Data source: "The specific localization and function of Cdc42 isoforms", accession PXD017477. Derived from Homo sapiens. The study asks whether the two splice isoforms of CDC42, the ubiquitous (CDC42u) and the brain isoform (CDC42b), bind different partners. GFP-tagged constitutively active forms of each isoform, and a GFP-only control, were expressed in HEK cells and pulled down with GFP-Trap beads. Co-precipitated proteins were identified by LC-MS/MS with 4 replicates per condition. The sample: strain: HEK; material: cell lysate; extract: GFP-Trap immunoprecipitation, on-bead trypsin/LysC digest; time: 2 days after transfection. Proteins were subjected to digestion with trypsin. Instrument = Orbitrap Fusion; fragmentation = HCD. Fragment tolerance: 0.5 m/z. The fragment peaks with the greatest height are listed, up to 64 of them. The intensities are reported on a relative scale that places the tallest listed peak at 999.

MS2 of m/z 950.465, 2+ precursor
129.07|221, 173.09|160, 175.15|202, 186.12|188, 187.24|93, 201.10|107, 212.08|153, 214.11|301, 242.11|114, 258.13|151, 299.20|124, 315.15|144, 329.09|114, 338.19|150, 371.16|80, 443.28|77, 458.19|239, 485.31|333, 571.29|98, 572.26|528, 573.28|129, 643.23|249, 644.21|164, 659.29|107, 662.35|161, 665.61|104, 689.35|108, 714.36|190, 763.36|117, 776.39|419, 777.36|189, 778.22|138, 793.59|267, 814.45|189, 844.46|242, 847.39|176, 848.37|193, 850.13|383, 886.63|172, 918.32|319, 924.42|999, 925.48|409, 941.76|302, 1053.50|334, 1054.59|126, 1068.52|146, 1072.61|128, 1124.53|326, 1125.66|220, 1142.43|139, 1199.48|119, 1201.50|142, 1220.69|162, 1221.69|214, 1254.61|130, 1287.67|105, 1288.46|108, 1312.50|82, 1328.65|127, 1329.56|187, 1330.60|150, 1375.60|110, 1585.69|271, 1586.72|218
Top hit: NVTPNSYAEPLAAPGGGER
Estimated probability: 99%
Elemental formula: C81H126N24O29; Cleavages seen: 10 of 18; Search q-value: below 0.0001; Observed mass: 1898.915 Da
Assignments: 175.15 y1, 186.12 a2, 214.11 b2, 315.15 b3, 458.19 y5-NH3, 572.26 y6, 573.28 y6 iso1, 643.23 y7, 714.36 y8, 776.39 b7, 777.36 b7 iso1, 793.59 y16++, 847.39 b8, 924.42 y10, 925.48 y10 iso1, 941.76 prec-H2O++, 1053.50 y11, 1054.59 y11 iso1, 1124.53 y12, 1125.66 y12 iso1, 1287.67 y13, 1328.65 b13, 1585.69 y16, 1586.72 y16 iso1